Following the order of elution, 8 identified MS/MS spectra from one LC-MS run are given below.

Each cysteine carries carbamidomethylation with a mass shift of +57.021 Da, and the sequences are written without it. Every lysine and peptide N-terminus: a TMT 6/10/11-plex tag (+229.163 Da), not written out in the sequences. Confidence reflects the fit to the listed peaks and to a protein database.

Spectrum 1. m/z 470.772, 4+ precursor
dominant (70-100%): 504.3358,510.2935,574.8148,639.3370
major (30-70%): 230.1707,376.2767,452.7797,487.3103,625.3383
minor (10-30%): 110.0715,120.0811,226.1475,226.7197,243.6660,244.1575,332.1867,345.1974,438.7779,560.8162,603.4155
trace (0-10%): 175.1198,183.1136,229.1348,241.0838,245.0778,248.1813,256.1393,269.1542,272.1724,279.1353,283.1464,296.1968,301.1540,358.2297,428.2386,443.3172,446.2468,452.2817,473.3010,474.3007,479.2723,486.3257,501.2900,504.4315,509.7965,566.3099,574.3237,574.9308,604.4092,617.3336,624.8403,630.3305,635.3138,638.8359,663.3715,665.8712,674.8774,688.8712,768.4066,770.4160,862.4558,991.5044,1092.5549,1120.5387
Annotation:
y(1) +K 376.2767
y(2) +Q 504.3358
b(1) +D 345.1974
b(2) +T 446.2468
b(4)(2+) +TK 452.7797
b(5)(2+) +D 510.2935
b(6)(2+) +E 574.8148
b(7)(2+) +E 639.3370
b(8)(2+) +V 688.8712
y(2)-18 486.3257
y(2)-17 487.3103
y(2)-17(2+) 244.1575
b(2)-18 428.2386
b(5)-18(2+) 501.2900
b(7)-18(2+) 630.3305
internal DE 245.0778
internal KD 473.3010
tag ion 230.1707
Match: DTTKDEEVQK
Confidence: 90%

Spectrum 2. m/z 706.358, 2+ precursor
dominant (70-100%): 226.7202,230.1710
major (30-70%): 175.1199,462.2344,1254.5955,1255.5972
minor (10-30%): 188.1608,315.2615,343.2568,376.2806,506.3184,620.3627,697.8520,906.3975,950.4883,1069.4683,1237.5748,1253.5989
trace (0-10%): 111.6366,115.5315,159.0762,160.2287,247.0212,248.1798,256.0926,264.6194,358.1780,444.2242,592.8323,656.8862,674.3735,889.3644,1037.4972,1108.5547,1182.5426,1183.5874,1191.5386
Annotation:
y(1) +R 175.1199
y(4) +SAE 462.2344
y(8) 906.3975
y(9) +Y 1069.4683
b(1) +L 343.2568
b(2) +Y 506.3184
b(3) +N 620.3627
b(6) +SQD 950.4883
b(7) +S 1037.4972
b(8) +A 1108.5547
b(9) +E 1237.5748
y(3)-17 358.1780
y(4)-18 444.2242
y(8)-17 889.3644
a(1) 315.2615
precursor-17(2+) 697.8520
internal SA 159.0762
tag ion 230.1710
Match: LYNSQDSAER
Confidence: 99%

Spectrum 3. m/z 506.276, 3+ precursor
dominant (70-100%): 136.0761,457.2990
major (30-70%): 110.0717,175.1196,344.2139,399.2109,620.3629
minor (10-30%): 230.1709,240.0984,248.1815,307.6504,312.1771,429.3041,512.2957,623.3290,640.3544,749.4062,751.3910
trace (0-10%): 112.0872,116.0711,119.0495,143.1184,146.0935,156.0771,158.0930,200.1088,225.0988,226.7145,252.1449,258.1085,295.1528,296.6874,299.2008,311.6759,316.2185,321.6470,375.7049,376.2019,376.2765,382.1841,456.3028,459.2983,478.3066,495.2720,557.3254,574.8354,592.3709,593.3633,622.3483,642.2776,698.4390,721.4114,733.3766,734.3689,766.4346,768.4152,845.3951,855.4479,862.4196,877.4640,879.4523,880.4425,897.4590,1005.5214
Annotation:
y(1) +R 175.1196
y(2) +H 312.1771
y(3) +S 399.2109
y(3)(2+) 200.1088
y(4) +L 512.2957
y(5) +Q 640.3544
y(6) +Q 768.4152
y(7) +E 897.4590
b(1) +N 344.2139
b(2) +L 457.2990
b(3) +Y 620.3629
b(4) +E 749.4062
b(5) +Q 877.4640
b(6) +Q 1005.5214
y(1)-17 158.0930
y(2)-17 295.1528
y(3)-17 382.1841
y(4)-17 495.2720
y(5)-18 622.3483
y(5)-17 623.3290
y(5)-18(2+) 311.6759
y(6)-17 751.3910
y(6)-18(2+) 375.7049
y(7)-18 879.4523
a(1) 316.2185
a(2) 429.3041
a(3) 592.3709
a(4) 721.4114
internal SH 225.0988
internal EQ-18 240.0984
internal EQ 258.1085
immonium H 110.0717
immonium R-17 112.0872
immonium Y 136.0761
tag ion 230.1709
Match: NLYEQQLSHR
Confidence: 90%

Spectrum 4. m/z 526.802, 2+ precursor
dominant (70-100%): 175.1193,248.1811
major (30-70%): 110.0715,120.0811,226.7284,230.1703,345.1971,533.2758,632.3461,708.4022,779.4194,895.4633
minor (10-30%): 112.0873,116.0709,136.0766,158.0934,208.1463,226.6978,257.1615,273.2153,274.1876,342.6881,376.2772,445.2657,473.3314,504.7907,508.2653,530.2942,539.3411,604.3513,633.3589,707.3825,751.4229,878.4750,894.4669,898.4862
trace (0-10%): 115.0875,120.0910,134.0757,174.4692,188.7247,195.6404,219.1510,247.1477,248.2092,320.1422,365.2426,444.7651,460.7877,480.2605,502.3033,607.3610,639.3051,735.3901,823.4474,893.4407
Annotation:
y(1) +R 175.1193
y(2) +V 274.1876
y(5) +SVF 607.3610
y(6) +T 708.4022
b(1) +D 345.1971
b(3) +TS 533.2758
b(4) +V 632.3461
b(5) +F 779.4194
b(6) +V 878.4750
y(1)-17 158.0934
y(2)-17 257.1615
a(4) 604.3513
a(5) 751.4229
immonium R-17 112.0873
immonium F 120.0811
tag ion 230.1703
b(4) isotope 633.3589
Match: DTSVFVR
Confidence: 90%

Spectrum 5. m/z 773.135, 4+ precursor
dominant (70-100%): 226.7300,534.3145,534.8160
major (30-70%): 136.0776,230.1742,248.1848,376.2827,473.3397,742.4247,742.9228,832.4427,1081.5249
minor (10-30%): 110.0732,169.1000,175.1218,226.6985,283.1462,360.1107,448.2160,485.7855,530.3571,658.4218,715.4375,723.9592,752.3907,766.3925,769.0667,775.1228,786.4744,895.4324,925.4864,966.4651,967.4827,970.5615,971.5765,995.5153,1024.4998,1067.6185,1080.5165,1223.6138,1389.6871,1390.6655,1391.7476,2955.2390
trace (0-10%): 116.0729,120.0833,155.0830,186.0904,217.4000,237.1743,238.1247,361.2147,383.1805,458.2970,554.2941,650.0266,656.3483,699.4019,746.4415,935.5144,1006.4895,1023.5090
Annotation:
y(1) +K 376.2827
y(2) +P 473.3397
y(2)(2+) 237.1743
y(3) +G 530.3571
y(5) +GA 658.4218
y(6) +G 715.4375
y(7) +A 786.4744
y(9) +PS 970.5615
y(9)(2+) 485.7855
y(10) +P 1067.6185
y(10)(2+) 534.3145
b(1) +M 361.2147
b(5) 766.3925
b(6) +E 895.4324
b(7) +A 966.4651
b(8) +G 1023.5090
b(9) +G 1080.5165
b(8)-17 1006.4895
internal AGG 186.0904
internal AGGP 283.1462
internal DED 360.1107
immonium Y 136.0776
tag ion 230.1742
y(10)(2+) isotope 534.8160
b(9) isotope 1081.5249
Match: MYQGGEAGGPAAGGMDEDVPPSAGGAGPK
Confidence: 99%

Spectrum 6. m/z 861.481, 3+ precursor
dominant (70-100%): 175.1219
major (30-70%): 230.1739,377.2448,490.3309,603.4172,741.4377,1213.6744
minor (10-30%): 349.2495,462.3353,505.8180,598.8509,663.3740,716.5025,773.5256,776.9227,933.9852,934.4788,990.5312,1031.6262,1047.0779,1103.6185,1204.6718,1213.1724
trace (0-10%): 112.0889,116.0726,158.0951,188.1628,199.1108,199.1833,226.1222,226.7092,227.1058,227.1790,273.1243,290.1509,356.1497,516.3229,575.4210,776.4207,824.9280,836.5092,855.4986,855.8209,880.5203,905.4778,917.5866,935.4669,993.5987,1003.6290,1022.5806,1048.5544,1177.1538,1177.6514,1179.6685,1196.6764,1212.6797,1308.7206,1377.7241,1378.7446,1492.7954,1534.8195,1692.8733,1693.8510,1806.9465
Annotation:
y(1) +R 175.1219
y(2) +D 290.1509
y(4) +LL 516.3229
y(6) +PQ 741.4377
y(8)(2+) +LR 505.8180
y(10)(2+) +GE 598.8509
y(11)(2+) +E 663.3740
y(13)(2+) +PE 776.4207
y(16)(2+) +SGN 905.4778
y(17)(2+) +G 933.9852
y(18)(2+) +I 990.5312
y(19)(2+) +L 1047.0779
y(20)(2+) +I 1103.6185
b(1) +F 377.2448
b(2) +I 490.3309
b(3) +L 603.4172
b(4) +I 716.5025
b(5) +G 773.5256
b(7) +SG 917.5866
b(8) +N 1031.6262
b(20)(2+) 1204.6718
y(1)-17 158.0951
y(2)-17 273.1243
y(7)-17 880.5203
y(8)-17 993.5987
y(10)-17 1179.6685
y(11)-17 1308.7206
y(13)-17 1534.8195
y(14)-17(2+) 824.9280
a(1) 349.2495
a(2) 462.3353
a(3) 575.4210
a(8) 1003.6290
precursor-17(3+) 855.8209
internal PE-28 199.1108
internal IL-28 199.1833
internal PQ 226.1222
internal PE 227.1058
internal IL 227.1790
internal PEE 356.1497
immonium R-17 112.0889
tag ion 230.1739
y(13)(2+) isotope 776.9227
y(17)(2+) isotope 934.4788
Match: FILIGSGNPEEGELRPQLLDR
Confidence: 99%

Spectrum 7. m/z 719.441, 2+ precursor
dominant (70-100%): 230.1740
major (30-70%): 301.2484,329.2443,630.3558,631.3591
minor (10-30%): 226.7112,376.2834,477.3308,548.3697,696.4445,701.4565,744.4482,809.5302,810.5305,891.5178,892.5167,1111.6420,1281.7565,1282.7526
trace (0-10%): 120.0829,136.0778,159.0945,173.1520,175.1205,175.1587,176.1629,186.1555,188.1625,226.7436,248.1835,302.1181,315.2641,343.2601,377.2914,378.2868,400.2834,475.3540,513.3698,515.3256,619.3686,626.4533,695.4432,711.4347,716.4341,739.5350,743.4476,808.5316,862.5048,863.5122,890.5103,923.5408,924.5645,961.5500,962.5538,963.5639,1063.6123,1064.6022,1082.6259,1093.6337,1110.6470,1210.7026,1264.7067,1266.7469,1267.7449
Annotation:
y(1) +K 376.2834
y(2) +T 477.3308
y(3) +A 548.3697
y(4) +F 695.4432
y(5) +L 808.5316
b(1) +V 329.2443
b(2) +W 515.3256
b(3) +D 630.3558
b(4) +L 743.4476
b(5) +F 890.5103
b(6) +A 961.5500
a(1) 301.2484
a(5) 862.5048
immonium F 120.0829
immonium W 159.0945
tag ion 230.1740
y(1) isotope 377.2914
Match: VWDLFATK
Confidence: 99%

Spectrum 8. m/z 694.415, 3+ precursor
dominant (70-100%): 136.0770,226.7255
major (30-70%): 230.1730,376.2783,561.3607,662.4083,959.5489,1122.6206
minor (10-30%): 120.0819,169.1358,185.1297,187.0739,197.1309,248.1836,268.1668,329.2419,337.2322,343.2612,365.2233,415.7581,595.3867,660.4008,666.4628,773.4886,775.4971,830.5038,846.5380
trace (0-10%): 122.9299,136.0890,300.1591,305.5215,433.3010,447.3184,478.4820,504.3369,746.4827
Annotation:
y(1) +K 376.2783
y(2) +Q 504.3369
y(3) +G 561.3607
y(4) +T 662.4083
y(5) +L 775.4971
y(6) +A 846.5380
b(1) +L 343.2612
b(4) +PGY 660.4008
b(5) +L 773.4886
b(6) +G 830.5038
b(7) +E 959.5489
b(8) +Y 1122.6206
internal LA 185.1297
internal GE 187.0739
internal LGE 300.1591
immonium Y 136.0770
tag ion 230.1730
Match: LPGYLGEYLALTGQK
Confidence: 99%

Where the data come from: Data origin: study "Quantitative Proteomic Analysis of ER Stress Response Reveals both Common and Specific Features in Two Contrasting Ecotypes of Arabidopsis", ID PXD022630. The sample is from Arabidopsis thaliana. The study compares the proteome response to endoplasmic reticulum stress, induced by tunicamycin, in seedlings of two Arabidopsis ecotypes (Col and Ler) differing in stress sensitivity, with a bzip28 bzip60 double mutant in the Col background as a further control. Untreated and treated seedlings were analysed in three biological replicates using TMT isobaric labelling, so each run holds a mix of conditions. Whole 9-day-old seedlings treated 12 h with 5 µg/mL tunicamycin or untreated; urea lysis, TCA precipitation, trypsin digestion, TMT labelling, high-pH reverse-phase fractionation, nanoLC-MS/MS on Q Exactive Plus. The proteins had been digested by trypsin. The technique used to fragment the peptides was HCD.